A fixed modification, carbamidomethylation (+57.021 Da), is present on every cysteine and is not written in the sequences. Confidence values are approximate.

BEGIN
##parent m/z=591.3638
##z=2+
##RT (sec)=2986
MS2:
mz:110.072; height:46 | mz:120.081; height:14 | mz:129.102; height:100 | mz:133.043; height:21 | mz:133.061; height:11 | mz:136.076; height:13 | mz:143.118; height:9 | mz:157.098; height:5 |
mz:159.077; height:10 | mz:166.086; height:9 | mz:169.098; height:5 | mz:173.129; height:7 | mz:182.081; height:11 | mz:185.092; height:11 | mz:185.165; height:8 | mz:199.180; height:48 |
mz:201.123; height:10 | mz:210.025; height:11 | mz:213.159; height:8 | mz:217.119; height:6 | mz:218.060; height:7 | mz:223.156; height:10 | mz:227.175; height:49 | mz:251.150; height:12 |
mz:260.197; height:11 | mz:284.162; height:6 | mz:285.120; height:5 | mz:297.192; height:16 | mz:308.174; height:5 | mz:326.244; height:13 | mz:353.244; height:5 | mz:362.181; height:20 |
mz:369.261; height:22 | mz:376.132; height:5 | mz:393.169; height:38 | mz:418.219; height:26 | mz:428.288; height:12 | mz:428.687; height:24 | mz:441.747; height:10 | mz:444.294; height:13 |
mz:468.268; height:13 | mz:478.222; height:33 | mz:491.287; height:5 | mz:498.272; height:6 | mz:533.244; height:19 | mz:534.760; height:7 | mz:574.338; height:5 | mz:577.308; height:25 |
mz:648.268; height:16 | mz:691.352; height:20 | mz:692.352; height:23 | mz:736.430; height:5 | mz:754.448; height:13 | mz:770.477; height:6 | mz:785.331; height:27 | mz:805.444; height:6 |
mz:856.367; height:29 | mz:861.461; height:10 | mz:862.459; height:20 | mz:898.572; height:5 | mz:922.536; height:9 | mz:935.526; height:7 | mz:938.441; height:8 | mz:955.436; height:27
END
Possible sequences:
1. SPVKAGTLPAKL (confidence 90%)
Formula: C54H96N14O15
Mass error: -4.2 ppm
Matched intensity: 8%
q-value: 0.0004
Protein match: Prostaglandin reductase 3 (PTGR3, Q8N4Q0)
Species: Homo sapiens
Stretches of unproven order: S1-P2, A5-L8, P9-A10, K11-L12
Identified fragments: a2+ 157.098, b2+ 185.092, y2+ 260.197, b3+ 284.162, y4+ 428.288, b8-H2O+ 736.430, b8+ 754.448, y8+ 770.477, y9+ 898.572, b10+ 922.536
Likely interfering peptide: LIVAHDDGRW, charge 2, m/z 591.31; its peaks: b2+ 227.175, b3+ 326.244, y3+ 418.219, y4+ 533.244, y6+ 785.331, y7+ 856.367, y8+ 955.436

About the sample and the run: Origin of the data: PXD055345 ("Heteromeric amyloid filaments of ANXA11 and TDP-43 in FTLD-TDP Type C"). Origin (species): Homo sapiens. Sample details: material: prefrontal cortex, sarkosyl-insoluble filament extract; clinical group: FTLD-TDP type C; extract: sarkosyl-insoluble, chymotrypsin digest; fraction: 3. The digesting enzyme was chymotrypsin. The spectra come from Q Exactive Plus, and fragmentation was by HCD.